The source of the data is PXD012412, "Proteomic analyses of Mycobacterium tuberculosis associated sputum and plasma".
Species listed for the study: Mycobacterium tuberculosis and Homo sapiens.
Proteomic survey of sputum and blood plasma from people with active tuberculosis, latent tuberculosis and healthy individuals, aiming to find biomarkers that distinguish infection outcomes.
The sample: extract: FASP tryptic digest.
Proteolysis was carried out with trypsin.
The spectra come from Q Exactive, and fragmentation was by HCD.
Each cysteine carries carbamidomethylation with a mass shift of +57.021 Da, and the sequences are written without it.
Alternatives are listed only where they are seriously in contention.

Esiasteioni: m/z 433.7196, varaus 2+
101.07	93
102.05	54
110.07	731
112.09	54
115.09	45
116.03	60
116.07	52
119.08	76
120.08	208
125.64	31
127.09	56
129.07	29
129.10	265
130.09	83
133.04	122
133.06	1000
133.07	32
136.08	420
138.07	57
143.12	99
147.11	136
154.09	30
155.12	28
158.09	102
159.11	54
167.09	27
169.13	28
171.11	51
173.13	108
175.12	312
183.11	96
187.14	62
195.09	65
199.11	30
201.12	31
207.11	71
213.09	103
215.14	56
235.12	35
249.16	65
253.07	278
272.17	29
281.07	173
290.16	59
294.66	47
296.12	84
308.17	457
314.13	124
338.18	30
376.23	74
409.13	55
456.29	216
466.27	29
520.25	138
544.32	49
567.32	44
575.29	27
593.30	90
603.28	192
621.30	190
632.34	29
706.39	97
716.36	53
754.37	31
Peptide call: LGHPDTLN (98%)
PTMs: none
Elemental formula: C37H59N11O13
Monoisotopic mass: 865.4294 Da
Precursor error: -5.5 ppm
Bond coverage: 5 of 7
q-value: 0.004
Measured neutral mass: 865.425 Da
Peptide ends: one end was not made by the enzyme
Order not fixed by the main ion series: L1-G2, P4-D5
Ions assigned:
101.07	93 = ?
102.05	54 = ?
110.07	731 = imm H
112.09	54 = ?
115.09	45 = ?
116.03	60 = y1-NH3
116.07	52 = ?
119.08	76 = ?
120.08	208 = ?
125.64	31 = ?
127.09	56 = ?
129.07	29 = ?
129.10	265 = ?
130.09	83 = ?
133.04	122 = ?
133.06	1000 = y1
133.07	32 = ?
136.08	420 = ?
138.07	57 = ?
143.12	99 = a2
147.11	136 = ?
154.09	30 = ?
155.12	28 = ?
158.09	102 = ?
159.11	54 = ?
167.09	27 = ?
169.13	28 = ?
171.11	51 = b2
173.13	108 = ?
175.12	312 = ?
183.11	96 = ?
187.14	62 = ?
195.09	65 = ?
199.11	30 = ?
201.12	31 = ?
207.11	71 = ?
213.09	103 = ?
215.14	56 = ?
235.12	35 = ?
249.16	65 = ?
253.07	278 = ?
272.17	29 = ?
281.07	173 = ?
290.16	59 = b3-H2O
294.66	47 = ?
296.12	84 = int(PDT-H2O)
308.17	457 = b3
314.13	124 = int(PDT)
338.18	30 = ?
376.23	74 = ?
409.13	55 = ?
456.29	216 = ?
466.27	29 = ?
520.25	138 = b5
544.32	49 = ?
567.32	44 = ?
575.29	27 = ?
593.30	90 = a6
603.28	192 = b6-H2O
621.30	190 = b6
632.34	29 = ?
706.39	97 = ?
716.36	53 = ?
754.37	31 = ?